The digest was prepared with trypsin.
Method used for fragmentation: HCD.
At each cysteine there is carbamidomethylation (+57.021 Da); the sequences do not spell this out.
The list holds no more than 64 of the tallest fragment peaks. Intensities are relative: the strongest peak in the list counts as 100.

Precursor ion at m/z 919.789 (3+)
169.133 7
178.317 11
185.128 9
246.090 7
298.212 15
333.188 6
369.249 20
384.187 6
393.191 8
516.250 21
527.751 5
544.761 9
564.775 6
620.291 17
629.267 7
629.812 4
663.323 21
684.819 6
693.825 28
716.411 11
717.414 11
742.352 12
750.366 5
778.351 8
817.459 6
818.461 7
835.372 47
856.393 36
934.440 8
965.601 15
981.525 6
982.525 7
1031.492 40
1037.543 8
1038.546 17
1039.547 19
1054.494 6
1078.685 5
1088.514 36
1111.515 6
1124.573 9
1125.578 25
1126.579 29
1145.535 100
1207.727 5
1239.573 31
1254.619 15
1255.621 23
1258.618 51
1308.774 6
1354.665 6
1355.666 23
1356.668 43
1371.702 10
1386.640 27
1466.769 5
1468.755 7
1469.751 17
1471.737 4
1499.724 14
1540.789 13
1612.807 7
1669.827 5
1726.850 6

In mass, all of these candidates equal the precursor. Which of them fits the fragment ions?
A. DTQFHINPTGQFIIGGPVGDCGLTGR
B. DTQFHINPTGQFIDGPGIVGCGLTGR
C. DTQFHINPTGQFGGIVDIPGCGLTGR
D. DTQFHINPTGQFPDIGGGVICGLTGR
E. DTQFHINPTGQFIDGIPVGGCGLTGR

Answer: A

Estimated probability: 99%
Ions assigned: y12 (1145.535); y13 (1258.618); y8 (835.372); y10 (1031.492); y11 (1088.514); b7 (856.393); b11 (1239.573); b12^2 (693.825); b12 (1386.640); y10^2 (516.250); y6 (663.323); b11^2 (620.291); b13 (1499.724); b6 (742.352); y14 (1371.702); y22-H2O^2 (1124.573); y11^2 (544.761); y9 (934.440); y7 (778.351); b5 (629.267); b14 (1612.807); b10 (1111.515); int(PTGQ) (384.187); y3 (333.188); y14-NH3 (1354.665); b9 (1054.494); b16 (1726.850); b12-H2O^2 (684.819); b13^2 (750.366); b9^2 (527.751); b15 (1669.827); y13^2 (629.812); a13 (1471.737)
Apparently also in the isolation window: AIIALTESGYTPLIMSR (2+), giving b2 (185.128); b3 (298.212); b4 (369.249); y3 (393.191); y6 (716.411); y7 (817.459); y9 (1037.543)